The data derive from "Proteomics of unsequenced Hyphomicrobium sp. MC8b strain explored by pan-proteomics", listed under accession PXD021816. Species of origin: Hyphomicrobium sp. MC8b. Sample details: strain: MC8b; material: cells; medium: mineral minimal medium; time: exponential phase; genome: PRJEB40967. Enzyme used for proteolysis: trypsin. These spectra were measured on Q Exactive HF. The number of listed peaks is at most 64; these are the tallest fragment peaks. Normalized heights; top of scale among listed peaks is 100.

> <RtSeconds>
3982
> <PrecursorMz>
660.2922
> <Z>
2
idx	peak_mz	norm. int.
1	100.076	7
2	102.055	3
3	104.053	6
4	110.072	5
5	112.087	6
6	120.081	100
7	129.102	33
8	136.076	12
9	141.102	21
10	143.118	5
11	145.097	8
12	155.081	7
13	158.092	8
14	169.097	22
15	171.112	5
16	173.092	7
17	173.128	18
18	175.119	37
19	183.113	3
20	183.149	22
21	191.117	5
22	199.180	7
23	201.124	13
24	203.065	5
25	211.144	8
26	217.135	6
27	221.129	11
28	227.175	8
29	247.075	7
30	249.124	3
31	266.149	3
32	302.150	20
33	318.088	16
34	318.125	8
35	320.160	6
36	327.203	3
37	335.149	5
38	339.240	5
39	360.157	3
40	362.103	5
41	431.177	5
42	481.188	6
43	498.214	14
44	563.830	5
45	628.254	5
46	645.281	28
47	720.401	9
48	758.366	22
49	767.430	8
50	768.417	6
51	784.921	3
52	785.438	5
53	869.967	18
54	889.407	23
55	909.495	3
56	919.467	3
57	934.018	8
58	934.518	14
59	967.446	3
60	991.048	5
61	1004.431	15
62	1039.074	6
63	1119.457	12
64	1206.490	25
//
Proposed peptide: ISDDMLFYC[Carbamidomethyl]R
Est. probability: 99%
Modified residues: carbamidomethylation on C9; Calculated mass: 1318.5686 Da; Precursor mass error: +0.9 ppm; Explained intensity: 53%; Measured neutral mass: 1318.570 Da; Order not fixed by the main ion series: none
Identified fragments:
175.119 → y1
335.149 → y2
498.214 → y3
645.281 → y4
758.366 → y5
889.407 → y6
1004.431 → y7
1119.457 → y8
1206.490 → y9
201.124 → b2
431.177 → b4
158.092 → y1-NH3
318.125 → y2-NH3
481.188 → y3-NH3
628.254 → y4-NH3
183.113 → b2-H2O
173.128 → a2
203.065 → int(SD)
247.075 → int(DM)
360.157 → int(DML)
362.103 → int(DDM)
104.053 → imm M
112.087 → imm R-NH3
120.081 → imm F
136.076 → imm Y